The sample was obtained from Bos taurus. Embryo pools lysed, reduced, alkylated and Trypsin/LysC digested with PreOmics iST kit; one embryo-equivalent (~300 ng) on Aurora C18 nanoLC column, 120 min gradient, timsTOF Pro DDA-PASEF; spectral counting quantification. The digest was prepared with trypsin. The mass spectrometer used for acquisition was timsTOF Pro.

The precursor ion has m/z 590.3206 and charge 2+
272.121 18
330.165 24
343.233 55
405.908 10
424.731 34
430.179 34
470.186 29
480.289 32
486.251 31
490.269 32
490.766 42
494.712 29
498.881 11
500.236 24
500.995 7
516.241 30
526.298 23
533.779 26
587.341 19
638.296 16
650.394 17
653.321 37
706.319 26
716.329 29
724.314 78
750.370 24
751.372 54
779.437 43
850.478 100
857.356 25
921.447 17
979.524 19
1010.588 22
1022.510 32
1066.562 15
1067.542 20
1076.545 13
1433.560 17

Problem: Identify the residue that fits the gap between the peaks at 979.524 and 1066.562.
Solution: Here the gap is 87.038, a match for serine (S) with its residue mass of 87.032.

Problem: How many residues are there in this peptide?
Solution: 11 residues in total.

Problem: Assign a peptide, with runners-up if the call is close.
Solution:
1) ISEAEAVHPVK (prob. 99%)

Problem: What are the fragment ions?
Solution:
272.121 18 int AEA
330.165 24 b3
343.233 55 y3
405.908 10 unknown
424.731 34 unknown
430.179 34 unknown
470.186 29 unknown
480.289 32 y4
486.251 31 unknown
490.269 32 y9(2+)
490.766 42 unknown
494.712 29 unknown
498.881 11 unknown
500.236 24 unknown
500.995 7 unknown
516.241 30 unknown
526.298 23 unknown
533.779 26 y10(2+)
587.341 19 unknown
638.296 16 unknown
650.394 17 y6
653.321 37 unknown
706.319 26 unknown
716.329 29 unknown
724.314 78 unknown
750.370 24 unknown
751.372 54 unknown
779.437 43 y7
850.478 100 y8
857.356 25 unknown
921.447 17 unknown
979.524 19 y9
1010.588 22 unknown
1022.510 32 unknown
1066.562 15 y10
1067.542 20 unknown
1076.545 13 unknown
1433.560 17 unknown